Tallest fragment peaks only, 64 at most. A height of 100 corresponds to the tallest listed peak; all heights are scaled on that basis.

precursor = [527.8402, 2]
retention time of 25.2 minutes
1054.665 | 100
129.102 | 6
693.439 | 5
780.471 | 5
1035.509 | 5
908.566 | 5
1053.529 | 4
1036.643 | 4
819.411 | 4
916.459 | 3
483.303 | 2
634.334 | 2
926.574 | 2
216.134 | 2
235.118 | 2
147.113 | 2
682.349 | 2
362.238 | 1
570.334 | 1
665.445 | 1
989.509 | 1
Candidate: RQVVPISKK (highly likely)
Modified residues: none
Bonds covered: 4 of 8
Source protein: Ribosomal RNA processing protein 36 homolog (RRP36, Q96EU6)
Position in protein: 107-115
Organism: Homo sapiens
Stretches of unproven order: R1-V4, P5-I6
Marked peaks: 147.113 (y(1) +K); 362.238 (y(3) +SK); 483.303 (b(4)); 693.439 (b(6) +PI); 780.471 (b(7) +S); 908.566 (b(8) +K); 129.102 (y(1)-H2O); 665.445 (a(6)); 1054.665 (precursor)

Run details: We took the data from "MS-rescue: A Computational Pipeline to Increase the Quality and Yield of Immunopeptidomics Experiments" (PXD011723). Sampled organism(s): Homo sapiens. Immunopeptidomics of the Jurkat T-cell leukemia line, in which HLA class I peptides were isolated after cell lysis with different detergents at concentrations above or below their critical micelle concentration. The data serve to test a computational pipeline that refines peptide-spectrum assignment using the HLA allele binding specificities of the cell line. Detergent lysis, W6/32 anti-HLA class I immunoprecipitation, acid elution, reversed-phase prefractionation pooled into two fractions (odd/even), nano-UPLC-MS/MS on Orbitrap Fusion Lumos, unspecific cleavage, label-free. No enzymatic digestion preceded the measurement of these peptides. Spectrometer: Orbitrap Fusion Lumos.